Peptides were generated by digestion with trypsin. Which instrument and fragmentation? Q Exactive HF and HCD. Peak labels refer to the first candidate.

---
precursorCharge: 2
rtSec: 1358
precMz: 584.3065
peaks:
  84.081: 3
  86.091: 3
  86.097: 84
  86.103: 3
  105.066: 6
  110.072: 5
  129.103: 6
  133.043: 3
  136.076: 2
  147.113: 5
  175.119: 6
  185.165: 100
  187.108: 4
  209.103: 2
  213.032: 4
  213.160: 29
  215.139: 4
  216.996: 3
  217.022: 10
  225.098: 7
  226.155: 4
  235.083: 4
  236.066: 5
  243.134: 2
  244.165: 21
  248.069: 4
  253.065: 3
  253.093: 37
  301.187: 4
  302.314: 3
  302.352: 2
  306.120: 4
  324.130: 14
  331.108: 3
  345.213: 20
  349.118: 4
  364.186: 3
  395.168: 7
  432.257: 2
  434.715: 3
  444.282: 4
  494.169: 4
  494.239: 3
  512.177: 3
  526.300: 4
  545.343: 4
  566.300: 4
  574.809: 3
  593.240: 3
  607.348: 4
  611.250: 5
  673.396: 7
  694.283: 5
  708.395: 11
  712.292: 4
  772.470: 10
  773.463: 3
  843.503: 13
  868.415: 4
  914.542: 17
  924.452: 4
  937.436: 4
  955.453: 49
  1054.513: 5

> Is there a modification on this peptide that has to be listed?
Yes, the peptide has carbamidomethylation on C4.

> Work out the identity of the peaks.
- imm(K-17), 84.081
- imm(L/I), 86.097
- y1-18, 129.103
- imm(C(cam)), 133.043
- imm(Y), 136.076
- y1, 147.113
- a2, 185.165
- int(VS), 187.108
- b2, 213.160
- y2-18, 226.155
- y2, 244.165
- int(SC(cam)), 248.069
- int(SC(cam)T-18), 331.108
- y3, 345.213
- int(SC(cam)T), 349.118
- int(TYV), 364.186
- y7(2+), 434.715
- y4, 444.282
- int(SC(cam)TY), 512.177
- y5, 607.348
- y6, 708.395
- y7, 868.415
- b8, 924.452
- y8-18, 937.436
- y8, 955.453
- y9, 1054.513

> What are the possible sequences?
1. IVSC(cam)TYVTPK, probability 98%
Probably mixed in: DHAAVQLSVAR/2 at m/z 583.82, with y1 175.119, b2 253.093, b3 324.130, b4 395.168, y4 432.257, b5 494.239, y5 545.343, y6 673.396, y7 772.470, y8 843.503, y9 914.542